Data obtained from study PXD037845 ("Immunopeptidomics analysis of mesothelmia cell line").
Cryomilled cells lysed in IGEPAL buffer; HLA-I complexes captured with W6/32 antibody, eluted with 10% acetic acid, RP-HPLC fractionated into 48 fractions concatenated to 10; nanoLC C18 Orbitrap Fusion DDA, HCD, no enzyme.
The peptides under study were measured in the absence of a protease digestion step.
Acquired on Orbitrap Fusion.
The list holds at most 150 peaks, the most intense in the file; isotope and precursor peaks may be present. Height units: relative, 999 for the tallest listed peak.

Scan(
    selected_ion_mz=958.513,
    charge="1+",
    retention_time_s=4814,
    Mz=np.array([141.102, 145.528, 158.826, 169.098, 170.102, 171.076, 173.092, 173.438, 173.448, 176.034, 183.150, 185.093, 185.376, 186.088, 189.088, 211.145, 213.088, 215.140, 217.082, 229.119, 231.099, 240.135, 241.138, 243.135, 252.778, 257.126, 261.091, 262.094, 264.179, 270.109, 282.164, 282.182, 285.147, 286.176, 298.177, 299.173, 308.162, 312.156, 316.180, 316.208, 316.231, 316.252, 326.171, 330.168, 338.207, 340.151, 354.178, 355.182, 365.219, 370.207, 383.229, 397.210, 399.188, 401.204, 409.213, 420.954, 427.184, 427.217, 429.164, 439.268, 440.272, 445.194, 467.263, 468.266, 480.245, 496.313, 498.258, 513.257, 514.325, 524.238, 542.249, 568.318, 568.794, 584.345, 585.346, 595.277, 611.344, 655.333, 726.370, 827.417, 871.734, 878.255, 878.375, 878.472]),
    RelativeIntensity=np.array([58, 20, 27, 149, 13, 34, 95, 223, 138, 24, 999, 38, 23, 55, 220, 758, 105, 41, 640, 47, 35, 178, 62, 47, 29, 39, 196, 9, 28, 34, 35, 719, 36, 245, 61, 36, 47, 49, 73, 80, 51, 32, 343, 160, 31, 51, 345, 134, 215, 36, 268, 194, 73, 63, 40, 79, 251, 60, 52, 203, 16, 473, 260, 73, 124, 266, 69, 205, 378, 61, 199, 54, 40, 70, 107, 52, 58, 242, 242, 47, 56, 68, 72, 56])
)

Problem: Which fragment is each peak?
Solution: 189.088 (a2), 215.140 (y2-H2O), 217.082 (b2), 282.182 (internal PIA), 286.176 (y3-H2O), 326.171 (internal LDP), 330.168 (b3), 383.229 (internal PIAT), 397.210 (internal DPIA), 427.184 (b4-H2O), 445.194 (b4), 496.313 (y5-H2O), 514.325 (y5), 524.238 (b5-H2O), 542.249 (b5), 611.344 (y6-H2O), 655.333 (b6), 726.370 (b7), 827.417 (b8)

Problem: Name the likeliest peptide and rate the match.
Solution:
- SELDPIATI, secure, 99%

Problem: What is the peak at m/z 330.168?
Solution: The ion observed at m/z 330.168 is b3. It represents the first 3 residues (SEL), charge 1+.